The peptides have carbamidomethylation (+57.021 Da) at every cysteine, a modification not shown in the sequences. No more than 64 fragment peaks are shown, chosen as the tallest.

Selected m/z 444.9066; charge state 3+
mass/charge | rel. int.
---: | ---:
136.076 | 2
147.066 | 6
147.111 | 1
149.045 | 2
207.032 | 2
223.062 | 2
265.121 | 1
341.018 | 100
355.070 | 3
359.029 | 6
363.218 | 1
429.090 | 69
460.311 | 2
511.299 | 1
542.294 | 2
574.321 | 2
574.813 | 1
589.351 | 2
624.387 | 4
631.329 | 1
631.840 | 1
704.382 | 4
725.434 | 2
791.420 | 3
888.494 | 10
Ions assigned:
y1 +K: 147.111
y4 +SII: 460.311
y5 +E: 589.351
y6 +D: 704.382
y7 +S: 791.420
y10++ +KDL: 574.321
y11++ +N: 631.329
b5: 542.294
Hits: {"ANKDLSDESIIK": "90%"}
Modified residues: none
Elemental formula: C56H97N15O22
Precursor error: +3.5 ppm
Intensity explained: 7%
Cleavages seen: 7 of 11
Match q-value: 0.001
Observed mass: 1331.698 Da

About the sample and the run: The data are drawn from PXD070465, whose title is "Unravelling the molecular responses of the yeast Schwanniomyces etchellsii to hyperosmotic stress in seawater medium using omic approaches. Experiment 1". The sample: organism: Schwanniomyces etchellsii; strain: CECT 11406; material: yeast cells. Enzyme used for proteolysis: trypsin. Analysis was carried out on TripleTOF 6600+.